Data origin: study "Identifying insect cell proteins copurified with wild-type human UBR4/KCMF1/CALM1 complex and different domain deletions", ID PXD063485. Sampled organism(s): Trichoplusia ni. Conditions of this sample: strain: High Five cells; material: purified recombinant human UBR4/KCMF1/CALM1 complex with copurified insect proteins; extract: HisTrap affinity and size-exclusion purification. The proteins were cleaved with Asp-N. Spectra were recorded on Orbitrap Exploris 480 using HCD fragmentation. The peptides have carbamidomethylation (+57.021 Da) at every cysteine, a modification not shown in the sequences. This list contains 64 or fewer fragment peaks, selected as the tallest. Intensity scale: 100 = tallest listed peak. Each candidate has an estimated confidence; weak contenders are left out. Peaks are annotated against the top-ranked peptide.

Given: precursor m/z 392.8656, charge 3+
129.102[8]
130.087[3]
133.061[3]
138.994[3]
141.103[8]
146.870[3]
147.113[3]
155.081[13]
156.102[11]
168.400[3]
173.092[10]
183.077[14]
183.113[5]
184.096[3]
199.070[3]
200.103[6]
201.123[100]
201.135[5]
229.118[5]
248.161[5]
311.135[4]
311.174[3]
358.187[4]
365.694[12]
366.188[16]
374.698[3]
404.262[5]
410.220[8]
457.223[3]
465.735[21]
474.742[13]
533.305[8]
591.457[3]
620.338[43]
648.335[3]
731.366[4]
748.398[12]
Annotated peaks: [(129.102, "y1-H2O"), (130.087, "y1-NH3"), (147.113, "y1"), (200.103, "internal AQ"), (201.123, "a2"), (229.118, "b2"), (248.161, "y2"), (365.694, "y6-H2O++"), (366.188, "y6-NH3++"), (374.698, "y6++"), (404.262, "y3"), (410.220, "y7++"), (465.735, "y8-H2O++"), (474.742, "y8++"), (533.305, "y4"), (620.338, "y5"), (731.366, "y6-NH3"), (748.398, "y6")]
Rank 1: DIEAQSERTK, probability 99%
Molecular formula: C47H81N15O20 | Matched intensity: 73% | Bonds covered: 8 of 9 | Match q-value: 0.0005 | Protein match: Ankyrin repeat domain-containing protein 17 isoform X1 (LOC113496677, A0A7E5VUF2) | Residues: 1316-1325 | Taxon: Trichoplusia ni | Order not shown by the fragments: D1-I2